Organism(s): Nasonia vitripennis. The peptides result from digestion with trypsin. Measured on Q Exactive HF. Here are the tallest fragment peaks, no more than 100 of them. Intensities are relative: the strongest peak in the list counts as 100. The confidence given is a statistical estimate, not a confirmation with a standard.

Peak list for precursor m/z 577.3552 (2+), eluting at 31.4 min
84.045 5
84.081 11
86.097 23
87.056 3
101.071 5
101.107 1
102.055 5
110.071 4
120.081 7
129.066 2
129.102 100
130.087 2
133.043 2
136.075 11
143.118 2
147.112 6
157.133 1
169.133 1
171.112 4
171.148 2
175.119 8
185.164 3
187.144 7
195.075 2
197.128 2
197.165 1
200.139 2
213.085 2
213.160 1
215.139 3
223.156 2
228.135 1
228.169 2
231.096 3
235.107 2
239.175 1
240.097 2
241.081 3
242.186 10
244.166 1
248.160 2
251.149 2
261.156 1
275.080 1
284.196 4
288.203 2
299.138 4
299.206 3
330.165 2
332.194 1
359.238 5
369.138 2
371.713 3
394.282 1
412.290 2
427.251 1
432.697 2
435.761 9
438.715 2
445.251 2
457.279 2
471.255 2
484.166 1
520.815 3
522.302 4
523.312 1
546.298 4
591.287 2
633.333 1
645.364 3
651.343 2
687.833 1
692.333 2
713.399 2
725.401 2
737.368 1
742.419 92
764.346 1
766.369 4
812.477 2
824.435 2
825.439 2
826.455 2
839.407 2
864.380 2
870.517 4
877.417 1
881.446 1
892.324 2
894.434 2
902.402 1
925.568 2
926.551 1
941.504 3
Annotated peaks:
175.119 y1
445.251 y4
546.298 y5
645.364 y6
742.419 y7
371.713 y7^2+
870.517 y8
435.761 y8^2+
520.815 y10^2+
171.112 b2
284.196 b3
412.290 b4
427.251 y8-NH3^2+
394.282 b4-H2O
143.118 a2
299.206 int(GLK)
84.081 Imm-K-NH3
86.097 Imm-L/I
87.056 Imm-N
101.107 Imm-K
ID: LGLKPVTGVNR - 99%
Theoretical neutral mass: 1152.6979 Da
Mass error: -1.8 ppm
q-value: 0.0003
Source protein: NAC-A/B domain-containing protein (100114855, A0A7M7G9L8)
Neutral mass: 1152.696 Da
Residues whose order the peaks leave open: G8-N10
Another precursor seems to contribute: EEQDEYALR, charge 2, m/z 576.76; its peaks: y2 288.203, y3 359.238, y4 522.302, y5 651.343, y6 766.369, y7 894.434